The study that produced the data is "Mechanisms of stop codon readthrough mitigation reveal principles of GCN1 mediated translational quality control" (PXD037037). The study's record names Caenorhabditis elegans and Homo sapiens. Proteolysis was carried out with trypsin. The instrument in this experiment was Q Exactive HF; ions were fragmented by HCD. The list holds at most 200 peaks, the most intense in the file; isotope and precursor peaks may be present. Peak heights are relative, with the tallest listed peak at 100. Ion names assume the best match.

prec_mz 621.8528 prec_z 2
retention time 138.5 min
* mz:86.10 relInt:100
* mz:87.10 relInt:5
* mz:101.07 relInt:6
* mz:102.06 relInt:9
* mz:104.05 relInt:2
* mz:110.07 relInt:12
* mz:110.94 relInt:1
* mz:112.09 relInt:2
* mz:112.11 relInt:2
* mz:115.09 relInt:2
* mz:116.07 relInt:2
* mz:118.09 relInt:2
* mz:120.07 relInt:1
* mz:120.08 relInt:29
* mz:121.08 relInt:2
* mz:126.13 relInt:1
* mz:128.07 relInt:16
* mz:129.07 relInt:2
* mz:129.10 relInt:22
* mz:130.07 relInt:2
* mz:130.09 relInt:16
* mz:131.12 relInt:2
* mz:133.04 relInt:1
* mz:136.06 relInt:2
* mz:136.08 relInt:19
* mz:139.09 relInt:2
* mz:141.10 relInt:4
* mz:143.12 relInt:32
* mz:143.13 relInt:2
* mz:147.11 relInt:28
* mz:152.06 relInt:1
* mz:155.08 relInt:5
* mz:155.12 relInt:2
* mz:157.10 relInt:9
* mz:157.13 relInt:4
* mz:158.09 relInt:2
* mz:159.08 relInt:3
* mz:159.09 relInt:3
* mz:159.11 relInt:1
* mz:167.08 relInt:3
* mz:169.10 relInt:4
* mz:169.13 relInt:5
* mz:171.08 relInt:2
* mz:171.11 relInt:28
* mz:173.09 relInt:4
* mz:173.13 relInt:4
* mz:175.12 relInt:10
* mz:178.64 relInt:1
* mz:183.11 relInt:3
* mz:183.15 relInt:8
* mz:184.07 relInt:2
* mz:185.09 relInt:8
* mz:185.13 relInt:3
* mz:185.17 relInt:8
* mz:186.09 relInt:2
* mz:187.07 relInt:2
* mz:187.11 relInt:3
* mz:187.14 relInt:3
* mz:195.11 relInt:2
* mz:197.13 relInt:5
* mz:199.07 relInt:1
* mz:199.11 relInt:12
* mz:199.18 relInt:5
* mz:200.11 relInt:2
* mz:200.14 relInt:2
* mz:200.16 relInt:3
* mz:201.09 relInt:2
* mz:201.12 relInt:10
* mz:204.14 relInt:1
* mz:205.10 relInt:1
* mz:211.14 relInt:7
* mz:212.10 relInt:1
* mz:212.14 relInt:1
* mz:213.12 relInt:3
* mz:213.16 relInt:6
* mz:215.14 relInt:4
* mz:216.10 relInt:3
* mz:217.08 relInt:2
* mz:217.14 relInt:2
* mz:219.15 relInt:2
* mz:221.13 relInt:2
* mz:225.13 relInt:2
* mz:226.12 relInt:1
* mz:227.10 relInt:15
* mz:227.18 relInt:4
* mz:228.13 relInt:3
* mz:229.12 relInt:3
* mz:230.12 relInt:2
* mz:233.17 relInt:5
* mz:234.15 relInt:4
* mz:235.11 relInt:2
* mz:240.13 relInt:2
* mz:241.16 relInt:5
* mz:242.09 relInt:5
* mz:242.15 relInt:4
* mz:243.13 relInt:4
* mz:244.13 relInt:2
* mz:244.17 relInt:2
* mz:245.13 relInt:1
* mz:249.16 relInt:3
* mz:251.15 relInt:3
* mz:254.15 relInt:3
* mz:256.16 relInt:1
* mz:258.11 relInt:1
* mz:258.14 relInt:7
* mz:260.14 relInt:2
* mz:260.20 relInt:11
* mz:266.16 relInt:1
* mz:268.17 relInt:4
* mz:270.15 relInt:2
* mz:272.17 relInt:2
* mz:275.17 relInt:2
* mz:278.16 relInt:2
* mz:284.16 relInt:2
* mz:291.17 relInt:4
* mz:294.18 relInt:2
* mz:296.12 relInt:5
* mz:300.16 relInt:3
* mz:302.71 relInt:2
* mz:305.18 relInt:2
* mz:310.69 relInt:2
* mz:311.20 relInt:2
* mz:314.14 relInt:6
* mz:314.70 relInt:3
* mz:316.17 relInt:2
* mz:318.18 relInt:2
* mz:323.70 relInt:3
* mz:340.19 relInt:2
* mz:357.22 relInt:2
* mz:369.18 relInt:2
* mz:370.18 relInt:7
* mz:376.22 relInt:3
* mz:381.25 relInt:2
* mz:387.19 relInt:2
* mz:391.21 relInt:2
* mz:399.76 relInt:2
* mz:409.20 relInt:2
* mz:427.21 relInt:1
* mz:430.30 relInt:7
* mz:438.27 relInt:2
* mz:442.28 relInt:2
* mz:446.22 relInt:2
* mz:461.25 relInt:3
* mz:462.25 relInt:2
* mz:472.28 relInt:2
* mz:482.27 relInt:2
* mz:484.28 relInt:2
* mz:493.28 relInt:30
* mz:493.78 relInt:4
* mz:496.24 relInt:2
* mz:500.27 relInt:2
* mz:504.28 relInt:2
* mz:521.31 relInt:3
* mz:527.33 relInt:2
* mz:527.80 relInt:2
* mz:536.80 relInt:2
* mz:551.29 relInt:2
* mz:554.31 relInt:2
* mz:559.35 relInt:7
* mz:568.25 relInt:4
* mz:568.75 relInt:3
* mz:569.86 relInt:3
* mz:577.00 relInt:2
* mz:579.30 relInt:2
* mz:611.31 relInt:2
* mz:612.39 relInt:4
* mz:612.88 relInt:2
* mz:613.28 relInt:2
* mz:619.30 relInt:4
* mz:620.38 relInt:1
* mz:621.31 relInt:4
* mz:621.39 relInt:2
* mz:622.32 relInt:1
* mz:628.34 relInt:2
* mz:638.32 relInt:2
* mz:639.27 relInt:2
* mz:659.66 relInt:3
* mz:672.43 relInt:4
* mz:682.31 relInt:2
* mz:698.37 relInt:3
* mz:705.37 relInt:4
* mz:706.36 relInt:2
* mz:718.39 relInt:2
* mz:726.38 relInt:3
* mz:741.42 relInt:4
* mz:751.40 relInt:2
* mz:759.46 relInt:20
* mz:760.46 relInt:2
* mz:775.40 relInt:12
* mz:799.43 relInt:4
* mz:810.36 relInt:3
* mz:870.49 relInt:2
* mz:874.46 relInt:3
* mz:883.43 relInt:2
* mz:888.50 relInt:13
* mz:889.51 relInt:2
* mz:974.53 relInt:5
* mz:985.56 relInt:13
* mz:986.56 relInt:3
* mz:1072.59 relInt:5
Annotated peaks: y1 (147.11), y2 (260.20), y4 (430.30), y5 (559.35), y6 (672.43), y7 (759.46), y8 (888.50), y9 (985.56), y9(2+) (493.28), y10 (1072.59), y10(2+) (536.80), b2 (171.11), b3 (258.14), y1-18 (129.10), y1-17 (130.09), y8-18 (870.49), y9-18(2+) (484.28), b3-18 (240.13), a2 (143.12), int(SP-28) (157.10), int(EG-28) (159.08), int(SP-18) (167.08), int(LS-28) (173.13), int(LS-18) (183.11), int(SP) (185.09), int(EG) (187.07), int(ES-18) (199.07), int(PE-28) (199.11), int(IL-28) (199.18), int(LS) (201.12), int(IE-28) (215.14), int(ES) (217.08), int(PE) (227.10), int(IL) (227.18), int(IE) (243.13), int(SPE-18) (296.12), int(IEG) (300.16), int(SPE) (314.14), int(PESIEG) (613.28), Imm-L/I (86.10), Imm-E (102.06), Imm-L/I 13C (87.10), y9(2+) 13C (493.78), y8 13C (889.51), y9 13C (986.56)
Plausible peptides:
* GLSPESIEGILK | 0.99
PTMs: none
Elemental formula: C55H95N13O19
Calculated monoisotopic mass: 1241.6867 Da
Explained intensity: 50%
Source protein: DAF-16/FOXO Controlled, germline Tumor affecting (dct-16, Q9XX57)
Protein's organism: Caenorhabditis elegans
Specificity: one end was not made by the enzyme
Order not fixed by the main ion series: G1-L2, G9-I10